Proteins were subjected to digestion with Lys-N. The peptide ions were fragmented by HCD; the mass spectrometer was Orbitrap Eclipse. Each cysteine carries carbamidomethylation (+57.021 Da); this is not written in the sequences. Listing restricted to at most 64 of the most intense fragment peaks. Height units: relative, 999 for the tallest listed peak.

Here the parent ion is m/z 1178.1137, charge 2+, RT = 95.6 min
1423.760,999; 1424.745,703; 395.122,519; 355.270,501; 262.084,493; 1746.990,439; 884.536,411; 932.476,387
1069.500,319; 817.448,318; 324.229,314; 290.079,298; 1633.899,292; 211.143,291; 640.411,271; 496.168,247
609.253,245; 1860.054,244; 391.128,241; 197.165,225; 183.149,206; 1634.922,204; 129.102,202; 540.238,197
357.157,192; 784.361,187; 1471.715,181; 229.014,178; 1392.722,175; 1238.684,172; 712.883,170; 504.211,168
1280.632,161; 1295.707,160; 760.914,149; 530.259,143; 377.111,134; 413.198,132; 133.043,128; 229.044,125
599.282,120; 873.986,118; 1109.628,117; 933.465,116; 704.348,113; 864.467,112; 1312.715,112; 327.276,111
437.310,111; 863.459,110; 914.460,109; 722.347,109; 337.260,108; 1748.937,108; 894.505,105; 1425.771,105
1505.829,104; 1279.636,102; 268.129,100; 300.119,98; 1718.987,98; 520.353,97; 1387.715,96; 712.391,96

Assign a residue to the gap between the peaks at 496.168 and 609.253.
That is a gap of 113.085, so it matches leucine or isoleucine (L/I) (residue mass 113.084).

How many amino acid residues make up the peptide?
21 residues in total.

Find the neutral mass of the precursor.
Result 2354.213 Da; calc: (m/z − 1.00728) × 2.

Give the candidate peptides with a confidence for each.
{"KIIPSTPFPQEGQPLILTCES": 0.99}

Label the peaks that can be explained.
Imm-C(cam) at 133.04, internal IP-CO at 183.15, internal IP at 211.14, internal TC at 262.08, internal CE at 290.08, internal IIP at 324.23, a3 at 327.28, b3-H2O at 337.26, b3 at 355.27, y3-H2O at 377.11, internal TCE at 391.13, y3 at 395.12, internal PLIL at 437.31, y4 at 496.17, internal LTCE at 504.21, internal PSTPF at 530.26, internal PFPQE at 599.28, y5 at 609.25, b6 at 640.41, b13^2 at 712.39, y6 at 722.35, b14^2 at 760.91, b15^2 at 817.45, b16^2 at 873.99, b8 at 884.54, y8-H2O at 914.46, y8 at 932.48, b10 at 1109.63, b11 at 1238.68, b12 at 1295.71, b13 at 1423.76, y13 at 1471.72, b15 at 1633.90, a16 at 1718.99, b16 at 1746.99, b17 at 1860.05

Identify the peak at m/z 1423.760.
The signal at m/z 1423.760 is annotated b13: the first 13 residues (KIIPSTPFPQEGQ), charge 1+.

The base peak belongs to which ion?
m/z 1423.760 = b13; the first 13 residues (KIIPSTPFPQEGQ), charge 1+.

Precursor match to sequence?
The error is -2.7 ppm relative to the theoretical m/z of 1178.1169.